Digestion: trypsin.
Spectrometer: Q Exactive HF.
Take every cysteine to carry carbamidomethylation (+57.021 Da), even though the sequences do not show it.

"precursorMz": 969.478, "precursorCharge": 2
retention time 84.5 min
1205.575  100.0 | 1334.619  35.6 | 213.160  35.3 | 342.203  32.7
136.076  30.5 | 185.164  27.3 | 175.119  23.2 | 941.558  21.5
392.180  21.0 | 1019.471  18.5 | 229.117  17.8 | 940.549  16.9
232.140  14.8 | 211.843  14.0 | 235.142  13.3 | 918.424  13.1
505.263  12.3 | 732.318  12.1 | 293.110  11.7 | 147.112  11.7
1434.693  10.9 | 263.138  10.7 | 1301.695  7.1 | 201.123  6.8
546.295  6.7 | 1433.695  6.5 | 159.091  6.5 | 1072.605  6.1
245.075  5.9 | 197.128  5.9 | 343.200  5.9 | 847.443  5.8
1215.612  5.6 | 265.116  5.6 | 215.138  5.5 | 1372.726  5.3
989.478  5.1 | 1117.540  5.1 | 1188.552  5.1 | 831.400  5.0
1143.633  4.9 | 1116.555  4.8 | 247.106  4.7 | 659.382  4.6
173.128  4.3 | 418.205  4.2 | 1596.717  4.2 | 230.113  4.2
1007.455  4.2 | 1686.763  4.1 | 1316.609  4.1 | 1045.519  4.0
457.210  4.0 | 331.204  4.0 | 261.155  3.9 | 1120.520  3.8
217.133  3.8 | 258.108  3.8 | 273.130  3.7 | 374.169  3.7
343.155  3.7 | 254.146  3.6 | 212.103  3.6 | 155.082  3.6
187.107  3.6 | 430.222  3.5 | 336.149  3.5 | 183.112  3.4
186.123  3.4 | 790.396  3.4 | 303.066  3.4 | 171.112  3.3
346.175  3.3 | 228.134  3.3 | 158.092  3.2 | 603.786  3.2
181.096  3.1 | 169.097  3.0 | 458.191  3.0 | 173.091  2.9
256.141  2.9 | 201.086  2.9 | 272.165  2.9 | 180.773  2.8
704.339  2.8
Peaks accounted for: 175.119 = y1 +R | 232.140 = y2 +G | 331.204 = y3 +V | 546.295 = y5 +TN | 659.382 = y6 +I | 847.443 = y8 +GM | 1205.575 = y11 +PTC | 1334.619 = y12 +E | 1433.695 = y13 +V | 213.160 = b2 +LV | 342.203 = b3 +E | 505.263 = b4 +Y | 158.092 = y1-NH3 | 1188.552 = y11-NH3 | 1316.609 = y12-H2O | 185.164 = a2 | 197.128 = internal IT-H2O | 201.123 = internal VE-CO | 215.138 = internal IT | 229.117 = internal VE | 235.142 = internal YV-CO | 263.138 = internal YV | 265.116 = internal EY-CO | 293.110 = internal EY | 374.169 = internal VEY-H2O | 392.180 = internal VEY | 136.076 = imm Y | 1434.693 = y13 iso1
Sequences that fit:
  LVEYVEPTCGMITNVGR [0.99]
Modifications: only the fixed ones; Formula: C83H136N22O27S2; Calculated monoisotopic mass: 1936.9387 Da; Bonds covered: 11 of 16; Neutral mass: 1936.941 Da